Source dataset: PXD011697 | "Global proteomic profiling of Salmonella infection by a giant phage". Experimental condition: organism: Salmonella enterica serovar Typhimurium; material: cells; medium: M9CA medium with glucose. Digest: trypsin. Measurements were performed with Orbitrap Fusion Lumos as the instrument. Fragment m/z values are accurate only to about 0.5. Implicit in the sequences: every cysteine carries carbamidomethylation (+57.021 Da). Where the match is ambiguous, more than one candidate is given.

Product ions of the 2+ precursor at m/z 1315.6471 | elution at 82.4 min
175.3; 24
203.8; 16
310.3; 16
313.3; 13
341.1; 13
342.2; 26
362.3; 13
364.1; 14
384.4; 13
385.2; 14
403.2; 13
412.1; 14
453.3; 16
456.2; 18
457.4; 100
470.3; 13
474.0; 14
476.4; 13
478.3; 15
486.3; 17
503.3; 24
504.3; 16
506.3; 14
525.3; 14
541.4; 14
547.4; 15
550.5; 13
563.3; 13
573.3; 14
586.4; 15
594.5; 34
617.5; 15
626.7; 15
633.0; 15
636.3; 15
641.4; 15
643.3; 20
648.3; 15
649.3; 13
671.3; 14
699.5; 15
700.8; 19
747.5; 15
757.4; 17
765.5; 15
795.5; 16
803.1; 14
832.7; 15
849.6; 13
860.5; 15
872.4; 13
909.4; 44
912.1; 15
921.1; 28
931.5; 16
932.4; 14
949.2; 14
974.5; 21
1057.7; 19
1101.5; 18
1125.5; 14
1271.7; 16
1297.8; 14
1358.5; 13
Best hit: VVFCGINPGLSSANTGFPFAHPANR
Chance of being right: 90%
Mods: only the fixed ones | Elemental formula: C118H176N34O33S | Calculated mass: 2629.2860 Da | Mass error: -2.4 ppm | Bond coverage: 9 of 24 | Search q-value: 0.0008 | Measured neutral mass: 2629.280 Da | Residues the ladder does not order: V1-C4, I6-N7, P8-L10, A13-F17, P18-A20, P22-N24
Labelled peaks:
y1	175.3
y3-H2O	342.2
y4	457.4
a4	478.3
b4	506.3
b5	563.3
y5	594.5
y13 2+	700.8
y7-NH3	795.5
y8	909.4
y18 2+	921.1
b10	1057.7